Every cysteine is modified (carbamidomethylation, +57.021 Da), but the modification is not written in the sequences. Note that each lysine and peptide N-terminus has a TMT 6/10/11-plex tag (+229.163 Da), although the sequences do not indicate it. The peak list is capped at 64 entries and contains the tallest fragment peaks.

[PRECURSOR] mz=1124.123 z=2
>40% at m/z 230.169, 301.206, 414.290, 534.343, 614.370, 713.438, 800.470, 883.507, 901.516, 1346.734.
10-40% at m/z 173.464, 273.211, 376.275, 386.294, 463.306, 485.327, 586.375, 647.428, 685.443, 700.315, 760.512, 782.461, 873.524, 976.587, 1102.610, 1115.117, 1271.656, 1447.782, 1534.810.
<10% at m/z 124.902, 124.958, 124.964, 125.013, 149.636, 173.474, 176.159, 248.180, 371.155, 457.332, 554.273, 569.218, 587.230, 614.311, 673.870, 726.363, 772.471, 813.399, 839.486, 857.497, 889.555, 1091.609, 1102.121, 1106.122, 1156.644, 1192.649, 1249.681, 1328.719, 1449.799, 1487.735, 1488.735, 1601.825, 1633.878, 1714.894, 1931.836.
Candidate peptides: {"ALAEVSTPGTDSELIASK": "secure, 99%"}
Chemical formula: C92[13C]8H169N21[15N]2O34
Explained intensity: 87%
Backbone bonds with an ion: 17 of 17
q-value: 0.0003
Protein's organism: Chaetomium thermophilum
Observed mass: 2246.231 Da
Stretches of unproven order: none
Peak identities: 614.370 b4, 1346.734 y11, 713.438 b5, 800.470 b6, 901.516 b7, 534.343 y3, 230.169 cleaved tag, 883.507 b7-H2O, 414.290 b2, 301.206 b1, 485.327 b3, 463.306 y2, 976.587 y7, 1534.810 y13, 376.275 y1, 1115.117 prec-H2O++, 647.428 y4, 873.524 a7, 760.512 y5, 1447.782 y12, 685.443 a5, 1271.656 b11, 586.375 a4, 782.461 b6-H2O, 273.211 a1, 386.294 a2, 1633.878 y14, 371.155 int PGTD, 1091.609 y8, 1249.681 y10, 587.230 int PGTDSE, 673.870 y11++, 1328.719 y11-H2O, 1488.735 b13 M+1, 457.332 a3, 889.555 y6, 1192.649 y9, 1487.735 b13, 772.471 a6, 1156.644 b10

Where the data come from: The material is from Thermochaetoides thermophila. The sample: strain: CGMCC 3.17990; material: mycelium; medium: CCM medium; time: 3 days growth; temperature: 30, 50 and 55 °C mixed in one TMT set; fraction: 13. Proteins were subjected to digestion with trypsin. Measured on Q Exactive Plus (HCD).